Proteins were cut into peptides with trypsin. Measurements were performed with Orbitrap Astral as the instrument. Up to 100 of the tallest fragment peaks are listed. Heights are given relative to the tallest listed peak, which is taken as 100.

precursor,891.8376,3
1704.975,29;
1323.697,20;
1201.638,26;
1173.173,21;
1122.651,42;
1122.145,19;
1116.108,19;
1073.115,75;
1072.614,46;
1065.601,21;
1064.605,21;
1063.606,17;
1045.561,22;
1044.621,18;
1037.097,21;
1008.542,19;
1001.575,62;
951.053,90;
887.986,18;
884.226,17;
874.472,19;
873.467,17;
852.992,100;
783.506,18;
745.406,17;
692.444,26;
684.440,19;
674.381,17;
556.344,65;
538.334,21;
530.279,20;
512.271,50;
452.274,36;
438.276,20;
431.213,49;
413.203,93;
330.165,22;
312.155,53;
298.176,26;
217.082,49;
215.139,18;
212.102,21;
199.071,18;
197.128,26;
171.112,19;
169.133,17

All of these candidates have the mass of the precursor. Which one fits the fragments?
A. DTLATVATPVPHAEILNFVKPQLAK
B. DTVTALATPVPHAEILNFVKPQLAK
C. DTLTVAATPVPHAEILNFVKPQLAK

The peptide is DTLTVAATPVPHAEILNFVKPQLAK (C).

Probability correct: 0.99
Fragment matches:
556.34: y5
684.44: y6
783.51: y7
1044.62: y9
1704.98: y15
852.99: y15^2+
951.05: y17^2+
1001.58: y18^2+
1037.10: y19^2+
1072.61: y20^2+
1122.15: y21^2+
217.08: b2
330.17: b3
431.21: b4
530.28: b5
1063.61: y20-18^2+
199.07: b2-18
312.16: b3-18
413.20: b4-18
512.27: b5-18
169.13: PV-28 internal
171.11: VA internal
197.13: PV internal
215.14: TL internal
298.18: TPV internal
1073.12: y20^2+ 13C
1122.65: y21^2+ 13C